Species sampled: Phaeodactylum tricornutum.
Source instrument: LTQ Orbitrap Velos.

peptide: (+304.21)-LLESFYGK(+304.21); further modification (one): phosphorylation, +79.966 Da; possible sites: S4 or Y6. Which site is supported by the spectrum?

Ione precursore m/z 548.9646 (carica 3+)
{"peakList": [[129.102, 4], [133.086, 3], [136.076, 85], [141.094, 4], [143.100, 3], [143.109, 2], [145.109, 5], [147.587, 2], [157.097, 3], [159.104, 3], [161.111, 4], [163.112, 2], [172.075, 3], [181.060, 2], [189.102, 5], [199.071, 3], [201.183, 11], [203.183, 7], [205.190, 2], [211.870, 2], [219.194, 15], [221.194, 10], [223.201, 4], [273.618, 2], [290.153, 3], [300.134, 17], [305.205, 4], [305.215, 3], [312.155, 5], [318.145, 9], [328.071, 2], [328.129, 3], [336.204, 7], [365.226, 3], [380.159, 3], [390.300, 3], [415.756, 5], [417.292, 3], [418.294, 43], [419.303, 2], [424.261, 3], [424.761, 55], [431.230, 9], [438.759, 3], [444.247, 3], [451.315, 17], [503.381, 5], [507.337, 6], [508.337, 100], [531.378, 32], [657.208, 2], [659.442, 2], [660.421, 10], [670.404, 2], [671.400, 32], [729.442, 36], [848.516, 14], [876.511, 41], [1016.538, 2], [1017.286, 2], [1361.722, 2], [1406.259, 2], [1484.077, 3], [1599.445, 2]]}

The evidence from y3++ at 336.204 and y3 at 671.400 fits S4 and not Y6. The answer is S4, corresponding to (+304.21)-LLES(+79.97)FYGK(+304.21).

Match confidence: 0.99
Peak annotations: y1 at 451.315 | y2 at 508.337 | y3 at 671.400 | y3++ at 336.204 | b1 at 418.294 | b2 at 531.378 | b3 at 660.421 | y5-H3PO4++ at 444.247 | y6-H3PO4 at 1016.538 | b4-H3PO4 at 729.442 | b5-H3PO4 at 876.511 | a1 at 390.300 | a2 at 503.381 | immonium Y at 136.076 | tag ion at 305.215 | b1 isotope at 419.303